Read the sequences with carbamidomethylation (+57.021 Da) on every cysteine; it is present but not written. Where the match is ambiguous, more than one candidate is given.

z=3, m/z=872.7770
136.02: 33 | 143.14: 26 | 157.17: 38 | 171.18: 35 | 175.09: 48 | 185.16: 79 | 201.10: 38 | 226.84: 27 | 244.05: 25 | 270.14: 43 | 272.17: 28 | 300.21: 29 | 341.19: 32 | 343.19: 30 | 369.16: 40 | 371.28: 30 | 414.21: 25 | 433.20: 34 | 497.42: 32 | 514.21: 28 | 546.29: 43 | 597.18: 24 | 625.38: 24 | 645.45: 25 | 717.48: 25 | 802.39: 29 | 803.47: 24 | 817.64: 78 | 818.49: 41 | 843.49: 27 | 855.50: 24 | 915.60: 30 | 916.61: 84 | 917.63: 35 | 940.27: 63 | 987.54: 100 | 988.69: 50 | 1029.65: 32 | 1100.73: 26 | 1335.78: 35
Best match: PGDVQQLPTLSEHDQQALQAWVR (90%)
Modifications: none
Matched intensity: 24%
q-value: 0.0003
Identified fragments: 157.17 (y1-18) | 175.09 (y1) | 270.14 (b3) | 369.16 (b4) | 497.42 (b5) | 514.21 (y4-17) | 597.18 (a6) | 625.38 (b6) | 843.49 (y7) | 940.27 (y16^2)

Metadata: The specimen is from Mycolicibacterium smegmatis. Recorded for this sample: material: whole cells; medium: Middlebrook 7H9; time: mid-exponential phase (OD600 0.8); genotype: wild type. Proteins were proteolysed with trypsin. Tandem mass spectra were obtained on Orbitrap Fusion. MS2 resolution: low (0.5 m/z tolerance).